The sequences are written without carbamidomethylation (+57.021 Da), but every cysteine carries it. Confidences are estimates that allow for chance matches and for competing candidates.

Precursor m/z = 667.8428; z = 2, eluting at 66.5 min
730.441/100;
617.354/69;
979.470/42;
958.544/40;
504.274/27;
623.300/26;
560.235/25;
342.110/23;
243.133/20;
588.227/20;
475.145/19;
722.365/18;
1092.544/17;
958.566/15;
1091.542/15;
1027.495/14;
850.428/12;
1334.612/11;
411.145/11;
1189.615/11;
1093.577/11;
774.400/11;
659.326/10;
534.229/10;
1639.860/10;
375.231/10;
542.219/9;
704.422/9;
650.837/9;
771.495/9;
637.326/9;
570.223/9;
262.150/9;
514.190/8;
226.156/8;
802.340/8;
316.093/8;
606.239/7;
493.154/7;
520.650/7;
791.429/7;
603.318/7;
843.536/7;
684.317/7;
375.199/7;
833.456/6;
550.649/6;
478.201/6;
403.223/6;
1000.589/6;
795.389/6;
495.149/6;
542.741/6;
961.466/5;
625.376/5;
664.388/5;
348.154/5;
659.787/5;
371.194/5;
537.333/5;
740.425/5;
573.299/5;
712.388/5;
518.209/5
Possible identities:
#1 ELLEQVAEFEK	99%
Molecular formula: C60H95N13O21
Calculated monoisotopic mass: 1333.6765 Da
Precursor mass error: -4.1 ppm
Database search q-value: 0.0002
From protein: Leucine zipper transcription factor-like protein 1 (LZTFL1, Q3ZBL4)
Assignments:
730.441/100 (n/a);
617.354/69 (n/a);
979.470/42 (y(8));
958.544/40 (n/a);
504.274/27 (n/a);
623.300/26 (y(5));
560.235/25 (n/a);
342.110/23 (n/a);
243.133/20 (b(2));
588.227/20 (n/a);
475.145/19 (n/a);
722.365/18 (y(6));
1092.544/17 (y(9));
958.566/15 (n/a);
1091.542/15 (n/a);
1027.495/14 (n/a);
850.428/12 (y(7));
1334.612/11 (n/a);
411.145/11 (n/a);
1189.615/11 (n/a);
1093.577/11 (n/a);
774.400/11 (n/a);
659.326/10 (precursor-NH3++);
534.229/10 (n/a);
1639.860/10 (n/a);
375.231/10 (n/a);
542.219/9 (n/a);
704.422/9 (n/a);
650.837/9 (n/a);
771.495/9 (n/a);
637.326/9 (n/a);
570.223/9 (n/a);
262.150/9 (n/a);
514.190/8 (n/a);
226.156/8 (n/a);
802.340/8 (n/a);
316.093/8 (n/a);
606.239/7 (n/a);
493.154/7 (n/a);
520.650/7 (n/a);
791.429/7 (n/a);
603.318/7 (y(10)++);
843.536/7 (n/a);
684.317/7 (n/a);
375.199/7 (n/a);
833.456/6 (n/a);
550.649/6 (n/a);
478.201/6 (n/a);
403.223/6 (n/a);
1000.589/6 (n/a);
795.389/6 (n/a);
495.149/6 (n/a);
542.741/6 (n/a);
961.466/5 (y(8)-H2O);
625.376/5 (n/a);
664.388/5 (n/a);
348.154/5 (n/a);
659.787/5 (n/a);
371.194/5 (n/a);
537.333/5 (n/a);
740.425/5 (n/a);
573.299/5 (n/a);
712.388/5 (b(6));
518.209/5 (n/a)

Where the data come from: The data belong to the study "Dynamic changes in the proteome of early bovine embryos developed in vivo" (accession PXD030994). The sample under study is from Bos taurus. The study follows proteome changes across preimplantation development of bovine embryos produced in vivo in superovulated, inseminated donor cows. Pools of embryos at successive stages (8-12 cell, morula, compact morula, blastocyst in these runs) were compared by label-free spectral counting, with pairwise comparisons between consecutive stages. The enzyme used for digestion was trypsin. Instrument: timsTOF Pro.